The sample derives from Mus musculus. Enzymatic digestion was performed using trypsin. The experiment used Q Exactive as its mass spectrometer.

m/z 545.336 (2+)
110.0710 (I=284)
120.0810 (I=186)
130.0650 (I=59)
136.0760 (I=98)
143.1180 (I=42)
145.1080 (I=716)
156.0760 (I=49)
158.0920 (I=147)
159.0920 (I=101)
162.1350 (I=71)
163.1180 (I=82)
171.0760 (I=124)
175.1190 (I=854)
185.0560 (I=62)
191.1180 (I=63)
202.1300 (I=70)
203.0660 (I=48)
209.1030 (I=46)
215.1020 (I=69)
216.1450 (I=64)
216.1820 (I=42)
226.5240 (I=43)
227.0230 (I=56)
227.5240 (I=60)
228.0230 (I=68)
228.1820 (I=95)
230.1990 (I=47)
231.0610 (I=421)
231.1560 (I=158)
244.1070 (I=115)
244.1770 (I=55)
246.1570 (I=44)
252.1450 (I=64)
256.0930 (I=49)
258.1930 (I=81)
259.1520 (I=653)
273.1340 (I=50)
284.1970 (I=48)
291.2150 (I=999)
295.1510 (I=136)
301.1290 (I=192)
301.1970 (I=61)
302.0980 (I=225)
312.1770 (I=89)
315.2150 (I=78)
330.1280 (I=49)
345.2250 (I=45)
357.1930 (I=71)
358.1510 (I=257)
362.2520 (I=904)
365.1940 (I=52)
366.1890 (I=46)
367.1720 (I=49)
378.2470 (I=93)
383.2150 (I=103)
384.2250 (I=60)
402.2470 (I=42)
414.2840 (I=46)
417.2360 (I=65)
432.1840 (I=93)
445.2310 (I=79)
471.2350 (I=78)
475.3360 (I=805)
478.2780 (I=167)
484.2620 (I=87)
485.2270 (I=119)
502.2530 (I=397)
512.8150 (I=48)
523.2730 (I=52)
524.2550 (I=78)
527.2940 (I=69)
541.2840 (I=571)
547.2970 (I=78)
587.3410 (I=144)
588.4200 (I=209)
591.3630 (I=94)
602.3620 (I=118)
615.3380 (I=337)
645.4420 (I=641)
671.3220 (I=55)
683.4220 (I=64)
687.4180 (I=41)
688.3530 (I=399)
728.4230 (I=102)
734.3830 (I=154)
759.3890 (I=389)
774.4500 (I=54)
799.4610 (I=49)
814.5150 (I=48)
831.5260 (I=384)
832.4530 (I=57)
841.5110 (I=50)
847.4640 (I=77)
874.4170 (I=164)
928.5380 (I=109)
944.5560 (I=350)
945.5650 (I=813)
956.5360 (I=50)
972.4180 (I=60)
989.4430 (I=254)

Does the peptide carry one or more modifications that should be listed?
Reportable modification: yes; an iTRAQ 4-plex tag on the N-terminus and an iTRAQ 4-plex tag on K7.

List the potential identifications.
(+144.10)-NWGILAK(+144.10) (very high, 99%)

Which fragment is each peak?
291.2150 y1 +K(+144.10)
362.2520 y2 +A
475.3360 y3 +L
588.4200 y4 +I
645.4420 y5 +G
831.5260 y6 +W
259.1520 b1 +(+144.10)-N
445.2310 b2 +W
502.2530 b3 +G
615.3380 b4 +I
728.4230 b5 +L
799.4610 b6 +A
345.2250 y2-NH3
485.2270 b3-NH3
231.1560 a1
417.2360 a2
587.3410 a4
284.1970 int. GIL
357.1930 int. WGI
159.0920 W immonium
145.1080 whole tag

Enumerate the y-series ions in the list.
y1, y2, y3, y4, y5 and y6.

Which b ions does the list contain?
b1, b2, b3, b4, b5 and b6.

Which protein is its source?
Ciliary microtubule associated protein 1B (Cimap1b, Q5M8M2), residues 129 to 135.